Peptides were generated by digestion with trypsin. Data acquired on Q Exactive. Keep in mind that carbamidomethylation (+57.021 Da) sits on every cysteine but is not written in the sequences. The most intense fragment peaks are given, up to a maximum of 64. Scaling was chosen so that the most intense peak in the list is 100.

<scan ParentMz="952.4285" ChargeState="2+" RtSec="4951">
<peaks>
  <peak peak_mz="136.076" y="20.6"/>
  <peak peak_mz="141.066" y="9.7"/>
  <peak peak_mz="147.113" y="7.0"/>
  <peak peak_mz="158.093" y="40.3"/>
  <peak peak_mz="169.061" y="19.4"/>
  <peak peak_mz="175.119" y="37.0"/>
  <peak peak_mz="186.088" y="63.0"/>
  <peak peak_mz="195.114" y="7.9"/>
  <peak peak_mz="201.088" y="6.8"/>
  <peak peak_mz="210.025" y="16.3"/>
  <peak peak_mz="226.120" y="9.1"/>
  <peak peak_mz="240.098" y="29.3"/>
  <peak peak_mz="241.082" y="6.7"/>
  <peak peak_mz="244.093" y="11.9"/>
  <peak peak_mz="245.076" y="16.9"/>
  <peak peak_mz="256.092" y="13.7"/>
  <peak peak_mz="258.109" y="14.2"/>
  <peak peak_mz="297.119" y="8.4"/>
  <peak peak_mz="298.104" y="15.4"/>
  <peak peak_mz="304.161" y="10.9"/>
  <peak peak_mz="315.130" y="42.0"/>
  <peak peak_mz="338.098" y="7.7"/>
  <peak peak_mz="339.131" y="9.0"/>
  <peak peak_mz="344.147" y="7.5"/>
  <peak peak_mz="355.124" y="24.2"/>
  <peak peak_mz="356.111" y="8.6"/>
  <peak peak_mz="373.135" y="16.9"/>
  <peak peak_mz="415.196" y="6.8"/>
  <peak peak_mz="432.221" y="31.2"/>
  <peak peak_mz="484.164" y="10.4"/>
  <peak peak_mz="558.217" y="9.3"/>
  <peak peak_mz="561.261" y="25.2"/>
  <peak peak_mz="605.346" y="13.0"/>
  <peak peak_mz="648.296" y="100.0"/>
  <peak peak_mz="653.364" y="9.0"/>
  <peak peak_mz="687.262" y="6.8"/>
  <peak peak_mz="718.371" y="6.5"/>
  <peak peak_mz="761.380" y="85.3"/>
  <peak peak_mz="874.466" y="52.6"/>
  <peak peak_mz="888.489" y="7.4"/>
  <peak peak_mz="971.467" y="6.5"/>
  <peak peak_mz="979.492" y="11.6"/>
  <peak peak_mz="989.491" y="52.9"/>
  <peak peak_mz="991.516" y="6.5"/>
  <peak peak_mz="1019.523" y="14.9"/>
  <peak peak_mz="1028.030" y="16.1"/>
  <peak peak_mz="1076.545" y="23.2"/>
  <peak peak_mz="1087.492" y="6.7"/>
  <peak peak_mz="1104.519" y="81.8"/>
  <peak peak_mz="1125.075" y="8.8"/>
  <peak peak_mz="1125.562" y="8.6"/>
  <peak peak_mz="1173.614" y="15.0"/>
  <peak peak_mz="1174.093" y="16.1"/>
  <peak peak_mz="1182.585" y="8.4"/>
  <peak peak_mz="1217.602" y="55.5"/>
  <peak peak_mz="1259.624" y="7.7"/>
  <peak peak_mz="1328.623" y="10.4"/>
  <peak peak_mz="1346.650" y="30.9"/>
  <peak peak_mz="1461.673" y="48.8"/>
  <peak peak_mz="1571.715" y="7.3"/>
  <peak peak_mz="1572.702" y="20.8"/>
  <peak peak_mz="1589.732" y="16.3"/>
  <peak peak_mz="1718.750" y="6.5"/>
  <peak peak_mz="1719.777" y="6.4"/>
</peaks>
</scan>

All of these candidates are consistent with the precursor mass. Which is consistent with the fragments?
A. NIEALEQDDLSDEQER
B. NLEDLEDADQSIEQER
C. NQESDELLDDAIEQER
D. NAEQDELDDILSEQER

Result: D, NAEQDELDDILSEQER.

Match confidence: almost certain, 99%
Matched peaks: y1 at 175.119, y2 at 304.161, y3 at 432.221, y4 at 561.261, y5 at 648.296, y6 at 761.380, y7 at 874.466, y8 at 989.491, y9 at 1104.519, y10 at 1217.602, y11 at 1346.650, y12 at 1461.673, y13 at 1589.732, b2 at 186.088, b3 at 315.130, b5 at 558.217, b6 at 687.262, y3-NH3 at 415.196, y9-NH3 at 1087.492, y11-H2O at 1328.623, y13-H2O at 1571.715, y13-NH3 at 1572.702, b2-NH3 at 169.061, b3-H2O at 297.119, b3-NH3 at 298.104, a2 at 158.093, AE internal at 201.088, EQ-H2O internal at 240.098, QD internal at 244.093, DE internal at 245.076, EQ internal at 258.109, LDD internal at 344.147, EQD-H2O internal at 355.124, EQD internal at 373.135